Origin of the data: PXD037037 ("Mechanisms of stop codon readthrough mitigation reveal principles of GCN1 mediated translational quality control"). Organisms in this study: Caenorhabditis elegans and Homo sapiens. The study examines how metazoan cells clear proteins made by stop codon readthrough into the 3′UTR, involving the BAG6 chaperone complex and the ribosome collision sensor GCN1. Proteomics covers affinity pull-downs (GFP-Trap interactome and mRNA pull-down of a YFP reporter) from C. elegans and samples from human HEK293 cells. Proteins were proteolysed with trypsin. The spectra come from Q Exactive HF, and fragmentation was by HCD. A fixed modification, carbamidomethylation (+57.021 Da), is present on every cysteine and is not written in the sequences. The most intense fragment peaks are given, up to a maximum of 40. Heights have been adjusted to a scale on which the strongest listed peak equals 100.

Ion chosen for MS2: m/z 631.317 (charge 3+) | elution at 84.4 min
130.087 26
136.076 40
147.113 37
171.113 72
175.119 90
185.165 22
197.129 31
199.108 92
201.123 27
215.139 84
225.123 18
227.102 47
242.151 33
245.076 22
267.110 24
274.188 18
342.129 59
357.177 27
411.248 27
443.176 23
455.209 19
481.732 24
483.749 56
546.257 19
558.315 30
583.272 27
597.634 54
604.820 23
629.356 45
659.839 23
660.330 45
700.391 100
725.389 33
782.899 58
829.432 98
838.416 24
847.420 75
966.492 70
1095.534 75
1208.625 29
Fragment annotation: 175.119 -> y1, 274.188 -> y2, 411.248 -> y3, 558.315 -> y4, 629.356 -> y5, 700.391 -> y6, 829.432 -> y7, 966.492 -> y8, 483.749 -> y8++, 1095.534 -> y9, 1208.625 -> y10, 725.389 -> y12++, 782.899 -> y13++, 847.420 -> y14++, 597.634 -> y15+++, 199.108 -> b2, 443.176 -> b4, 659.839 -> y11-H2O++, 660.330 -> y11-NH3++, 838.416 -> y14-H2O++, 171.113 -> a2, 227.102 -> internal PE, 242.151 -> internal IQ, 245.076 -> internal ED, 267.110 -> internal EH, 342.129 -> internal PED, 357.177 -> internal DIQ, 583.272 -> internal PEDIQ
Match: TPEDIQIEHEAAFHVR
Match probability: 0.99
Molecular formula: C83H126N24O27
Calculated mass: 1890.9224 Da
Matched intensity: 79%
Bonds covered: 14 of 15
Neutral mass: 1890.929 Da
Stretches of unproven order: I5-Q6